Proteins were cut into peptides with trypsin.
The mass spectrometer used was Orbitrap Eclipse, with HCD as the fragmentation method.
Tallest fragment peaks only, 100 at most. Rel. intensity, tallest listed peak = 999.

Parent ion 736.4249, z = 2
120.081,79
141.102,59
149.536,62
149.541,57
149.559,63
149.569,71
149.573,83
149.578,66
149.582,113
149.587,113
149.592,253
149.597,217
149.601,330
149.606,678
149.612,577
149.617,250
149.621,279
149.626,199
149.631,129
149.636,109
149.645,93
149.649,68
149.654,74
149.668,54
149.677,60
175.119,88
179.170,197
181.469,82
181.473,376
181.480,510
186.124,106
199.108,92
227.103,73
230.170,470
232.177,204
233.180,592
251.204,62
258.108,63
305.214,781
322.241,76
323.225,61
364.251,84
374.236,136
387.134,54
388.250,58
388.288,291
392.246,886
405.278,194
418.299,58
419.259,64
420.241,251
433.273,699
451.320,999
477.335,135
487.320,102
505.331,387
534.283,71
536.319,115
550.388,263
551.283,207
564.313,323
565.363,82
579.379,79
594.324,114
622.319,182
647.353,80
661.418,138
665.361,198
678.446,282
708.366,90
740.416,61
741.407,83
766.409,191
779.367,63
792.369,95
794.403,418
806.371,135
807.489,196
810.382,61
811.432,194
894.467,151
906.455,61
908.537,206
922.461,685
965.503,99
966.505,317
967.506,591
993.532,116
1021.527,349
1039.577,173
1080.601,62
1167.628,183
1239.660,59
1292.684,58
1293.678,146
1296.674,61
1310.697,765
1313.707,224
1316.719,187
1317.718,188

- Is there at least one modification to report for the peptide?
  Affirmative: a TMTpro tag on the N-terminus and a TMTpro tag on K7.

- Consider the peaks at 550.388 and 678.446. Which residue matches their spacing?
  The distance between the peaks is 128.058, which fits the residue mass of glutamine (Q), 128.059.

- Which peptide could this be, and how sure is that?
  (tmtpro)-QMTEQVK(tmtpro)
ID confidence: confident

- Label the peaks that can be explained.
  305.21 (tag ion), 405.28 (a1), 433.27 (b1), 451.32 (y1), 536.32 (a2), 550.39 (y2), 564.31 (b2), 647.35 (b3-H2O), 661.42 (y3-NH3), 665.36 (b3), 678.45 (y3), 766.41 (a4), 794.40 (b4), 807.49 (y4), 894.47 (a5), 908.54 (y5), 922.46 (b5), 993.53 (a6), 1021.53 (b6), 1039.58 (y6)

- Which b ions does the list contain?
  b1, b2, b3, b4, b5 and b6.

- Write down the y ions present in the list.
  y1, y2, y3, y4, y5 and y6.